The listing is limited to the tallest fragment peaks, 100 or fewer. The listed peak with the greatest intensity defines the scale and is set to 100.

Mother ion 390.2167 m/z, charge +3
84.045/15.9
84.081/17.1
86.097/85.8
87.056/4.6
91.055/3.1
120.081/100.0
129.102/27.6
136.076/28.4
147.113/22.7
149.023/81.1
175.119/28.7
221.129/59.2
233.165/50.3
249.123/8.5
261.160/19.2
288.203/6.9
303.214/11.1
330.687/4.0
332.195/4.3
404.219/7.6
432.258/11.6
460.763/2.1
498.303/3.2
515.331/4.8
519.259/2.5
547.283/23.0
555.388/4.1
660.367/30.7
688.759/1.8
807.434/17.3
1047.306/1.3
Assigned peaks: [(175.119, "y1"), (303.214, "y2"), (432.258, "y3"), (547.283, "y4"), (660.367, "y5"), (330.687, "y5^2"), (807.434, "y6"), (404.219, "y6^2"), (460.763, "y7^2"), (249.123, "b2"), (221.129, "a2"), (233.165, "internal FL-CO"), (261.160, "internal FL"), (84.045, "imm. E-H2O"), (84.081, "imm. K-NH3"), (86.097, "imm. L/I"), (120.081, "imm. F")]
Match: TFLFIDEKR - confident
Elemental formula: C55H85N13O15
Calculated mass: 1167.6288 Da
Error: -0.5 ppm
Bond coverage: 7 of 8
From protein: N-acetyltransferase ESCO2 (Esco2, Q8CIB9)
Order taken from the database: T1-F2

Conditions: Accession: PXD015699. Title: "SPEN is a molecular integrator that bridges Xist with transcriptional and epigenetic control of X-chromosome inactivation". Species: Mus musculus. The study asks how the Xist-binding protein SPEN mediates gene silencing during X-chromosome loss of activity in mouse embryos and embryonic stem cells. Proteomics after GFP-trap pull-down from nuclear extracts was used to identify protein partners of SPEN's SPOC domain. Sample conditions: material: nuclear extract; extract: GFP-trap immunoprecipitate. Proteolytic enzyme: trypsin. Which instrument and fragmentation? Q Exactive HF-X and HCD.